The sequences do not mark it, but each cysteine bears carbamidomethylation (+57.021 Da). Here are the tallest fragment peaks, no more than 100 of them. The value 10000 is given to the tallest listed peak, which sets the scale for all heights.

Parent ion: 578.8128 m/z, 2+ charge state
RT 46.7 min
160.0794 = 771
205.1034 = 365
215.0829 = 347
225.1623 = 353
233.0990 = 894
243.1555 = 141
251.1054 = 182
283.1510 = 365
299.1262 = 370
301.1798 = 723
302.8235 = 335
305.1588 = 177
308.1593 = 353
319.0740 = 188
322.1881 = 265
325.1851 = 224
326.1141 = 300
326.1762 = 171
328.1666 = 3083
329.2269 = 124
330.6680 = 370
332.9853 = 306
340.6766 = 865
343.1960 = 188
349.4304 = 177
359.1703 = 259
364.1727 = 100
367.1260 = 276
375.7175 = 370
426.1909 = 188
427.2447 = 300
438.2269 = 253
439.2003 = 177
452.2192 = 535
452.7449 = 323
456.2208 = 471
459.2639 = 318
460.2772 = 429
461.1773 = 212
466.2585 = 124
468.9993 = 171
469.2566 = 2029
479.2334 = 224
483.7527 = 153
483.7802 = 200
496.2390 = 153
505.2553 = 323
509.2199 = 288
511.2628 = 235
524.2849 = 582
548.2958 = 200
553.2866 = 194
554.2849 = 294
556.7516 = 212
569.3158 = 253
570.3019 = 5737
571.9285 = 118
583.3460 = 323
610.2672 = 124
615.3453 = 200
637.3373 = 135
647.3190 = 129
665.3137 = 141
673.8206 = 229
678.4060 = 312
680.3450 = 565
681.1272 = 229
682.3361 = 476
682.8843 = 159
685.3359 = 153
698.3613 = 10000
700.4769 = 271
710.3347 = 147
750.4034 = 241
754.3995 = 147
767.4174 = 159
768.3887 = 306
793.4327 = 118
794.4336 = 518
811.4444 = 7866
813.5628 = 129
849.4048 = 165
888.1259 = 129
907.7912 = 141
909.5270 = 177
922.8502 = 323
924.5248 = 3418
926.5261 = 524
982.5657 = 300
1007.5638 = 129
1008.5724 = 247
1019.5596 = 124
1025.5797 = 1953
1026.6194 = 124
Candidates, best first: {"MTILQTFFR": "99%"}
PTMs: none
Molecular formula: C54H85N13O13S
Neutral mass: 1155.611 Da
Peak identities: [(698.36, "y5"), (811.44, "y6"), (570.30, "y4"), (924.52, "y7"), (328.17, "b3-H2O"), (469.26, "y3"), (1025.58, "y8"), (233.10, "b2"), (340.68, "y5-H2O^2+"), (680.35, "y5-H2O"), (205.10, "a2"), (215.08, "b2-H2O"), (459.26, "b4"), (322.19, "y2"), (569.32, "b5-H2O"), (325.19, "internal LQT-H2O"), (343.20, "internal LQT"), (305.16, "y2-NH3"), (1007.56, "y8-H2O"), (793.43, "y6-H2O")]

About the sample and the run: Derived from Ovis aries. Proteomic profiling of biodegradable small-diameter tissue-engineered vascular grafts explanted from the sheep carotid artery after long-term implantation, to find molecular signatures of graft remodelling or failure. Grafts are compared with intact contralateral carotid arteries from the same animals. The peptides result from digestion with trypsin. Analysis was carried out on timsTOF Pro.